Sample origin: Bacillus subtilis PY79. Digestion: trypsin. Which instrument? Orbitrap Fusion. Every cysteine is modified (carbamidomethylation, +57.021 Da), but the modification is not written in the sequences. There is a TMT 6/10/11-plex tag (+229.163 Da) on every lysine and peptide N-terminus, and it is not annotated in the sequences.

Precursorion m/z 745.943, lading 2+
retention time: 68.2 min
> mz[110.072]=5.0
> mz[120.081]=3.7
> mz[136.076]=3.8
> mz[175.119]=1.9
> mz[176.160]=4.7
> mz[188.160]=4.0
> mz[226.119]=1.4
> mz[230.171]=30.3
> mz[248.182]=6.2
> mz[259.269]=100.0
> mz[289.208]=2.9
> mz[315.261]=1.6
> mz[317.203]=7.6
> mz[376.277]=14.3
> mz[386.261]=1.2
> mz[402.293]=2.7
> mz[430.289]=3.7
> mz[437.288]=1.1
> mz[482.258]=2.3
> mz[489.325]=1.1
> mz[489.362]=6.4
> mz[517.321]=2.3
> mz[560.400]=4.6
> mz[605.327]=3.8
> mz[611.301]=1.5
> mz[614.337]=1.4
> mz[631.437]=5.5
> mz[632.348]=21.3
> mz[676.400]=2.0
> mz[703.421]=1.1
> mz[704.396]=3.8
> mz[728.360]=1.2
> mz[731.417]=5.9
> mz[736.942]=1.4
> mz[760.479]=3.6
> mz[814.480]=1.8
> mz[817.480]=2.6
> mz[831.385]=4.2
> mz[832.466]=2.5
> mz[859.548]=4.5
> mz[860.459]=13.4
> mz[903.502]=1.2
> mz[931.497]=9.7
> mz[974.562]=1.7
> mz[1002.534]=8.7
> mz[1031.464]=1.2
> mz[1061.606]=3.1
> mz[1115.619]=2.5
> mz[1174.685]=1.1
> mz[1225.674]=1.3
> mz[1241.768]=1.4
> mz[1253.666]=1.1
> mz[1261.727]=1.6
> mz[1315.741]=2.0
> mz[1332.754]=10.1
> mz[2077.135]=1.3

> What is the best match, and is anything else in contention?
SLSDVEAALK
Confidence: 0.99

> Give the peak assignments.
230.171 cleaved tag, 289.208 a1+, 317.203 b1+, 376.277 y1+, 402.293 a2+, 430.289 b2+, 489.325 a3+, 489.362 y2+, 517.321 b3+, 560.400 y3+, 614.337 b4-H2O+, 631.437 y4+, 632.348 b4+, 703.421 a5+, 731.417 b5+, 736.942 precursor-H2O++, 760.479 y5+, 832.466 a6+, 859.548 y6+, 860.459 b6+, 903.502 a7+, 931.497 b7+, 1002.534 b8+, 1061.606 y8+, 1115.619 b9+, 1174.685 y9+

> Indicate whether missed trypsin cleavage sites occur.
There are none.

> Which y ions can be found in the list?
y1, y2, y3, y4, y5, y6, y8 and y9.

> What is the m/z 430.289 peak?
The ion b2+ gives the peak at m/z 430.289; it corresponds to the first 2 residues (SL), charge 1+.

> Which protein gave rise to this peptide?
UPF0180 protein YkuS (ykuS, O34783), residues 10 to 19.